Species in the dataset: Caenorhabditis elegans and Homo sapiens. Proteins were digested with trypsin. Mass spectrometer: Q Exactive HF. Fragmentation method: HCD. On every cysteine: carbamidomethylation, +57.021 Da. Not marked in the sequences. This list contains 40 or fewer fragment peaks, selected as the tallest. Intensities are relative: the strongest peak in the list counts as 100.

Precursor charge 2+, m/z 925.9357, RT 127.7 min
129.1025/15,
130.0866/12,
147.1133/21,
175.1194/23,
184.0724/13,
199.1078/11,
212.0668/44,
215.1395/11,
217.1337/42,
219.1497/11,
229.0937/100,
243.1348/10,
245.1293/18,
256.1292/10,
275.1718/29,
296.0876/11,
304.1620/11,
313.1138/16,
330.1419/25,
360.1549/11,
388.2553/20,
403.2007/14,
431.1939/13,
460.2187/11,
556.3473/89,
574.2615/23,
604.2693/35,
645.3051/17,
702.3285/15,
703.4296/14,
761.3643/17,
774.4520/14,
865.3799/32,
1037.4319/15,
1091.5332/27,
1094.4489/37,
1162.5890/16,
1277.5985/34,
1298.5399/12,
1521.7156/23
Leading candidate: NNTPFN[Deamidated]ASDDAFPALGAK
Assignment confidence: very high
Could also be: nothing close
Chemical formula: C81H119N21O29; Monoisotopic mass: 1849.8483 Da; Cleavages seen: 10 of 17; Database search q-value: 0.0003; Protein's organism: Caenorhabditis elegans; Order not fixed by the main ion series: P4-F5, S8-D10, A11-F12, P13-A14, G16-A17
Interpreted peaks:
- b2, 229.0937
- y6, 556.3473
- b2-NH3, 212.0668
- int. PF-CO, 217.1337
- y13, 1277.5985
- y3, 275.1718
- y11, 1091.5332
- b3, 330.1419
- y15, 1521.7156
- b5, 574.2615
- y1, 147.1133
- y4, 388.2553
- int. PF, 245.1293
- y15++, 761.3643
- b3-NH3, 313.1138
- y12, 1162.5890
- y1-H2O, 129.1025
- y8, 774.4520
- int. PFN[Deamidated]A, 431.1939
- y1-NH3, 130.0866
- int. PFN[Deamidated], 360.1549
- int. NTPF, 460.2187
- int. TP, 199.1078